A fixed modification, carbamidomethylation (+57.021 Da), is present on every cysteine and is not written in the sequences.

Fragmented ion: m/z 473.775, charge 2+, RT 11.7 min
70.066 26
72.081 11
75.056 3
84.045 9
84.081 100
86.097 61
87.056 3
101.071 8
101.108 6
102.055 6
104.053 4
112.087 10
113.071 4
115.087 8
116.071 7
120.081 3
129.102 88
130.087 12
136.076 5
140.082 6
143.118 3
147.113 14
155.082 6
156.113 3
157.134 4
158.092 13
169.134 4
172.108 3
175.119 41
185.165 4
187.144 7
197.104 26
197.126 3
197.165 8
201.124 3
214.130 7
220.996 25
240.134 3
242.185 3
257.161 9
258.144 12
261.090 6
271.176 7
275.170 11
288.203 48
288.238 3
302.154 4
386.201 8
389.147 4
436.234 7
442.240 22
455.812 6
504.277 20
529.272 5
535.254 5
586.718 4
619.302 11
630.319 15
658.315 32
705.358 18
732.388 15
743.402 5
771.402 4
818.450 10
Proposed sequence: KLGIMEQK
Est. probability: 99%
Chemical formula: C41H75N11O12S | Intensity explained: 48% | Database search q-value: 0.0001 | Order not fixed by the main ion series: G3-I4, M5-E6
Peaks accounted for: 84.081: immonium K-NH3, 129.102: y1-H2O+, 86.097: immonium L/I, 705.358: y6+, 630.319: y5-H2O+, 147.113: y1+, 130.087: y1-NH3+, 258.144: y2-NH3+, 275.170: y2+, 818.450: y7+, 257.161: y2-H2O+, 84.045: immonium E-H2O, 101.071: immonium Q, 386.201: y3-H2O+, 102.055: immonium E, 101.108: a1+, 535.254: y4+, 104.053: immonium M, 302.154: int GIM, 389.147: int MEQ, 242.185: b2+

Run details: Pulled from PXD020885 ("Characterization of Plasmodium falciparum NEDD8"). The sample derives from Saccharomyces cerevisiae. Experimental condition: strain: BY4741; material: anti-HA immunoprecipitate of cell lysate; genotype: wild type; treatment: anti-HA immunoprecipitation; medium: YPD; extract: in-gel tryptic digest. Proteolysis: trypsin. These are HCD spectra acquired on Q Exactive HF.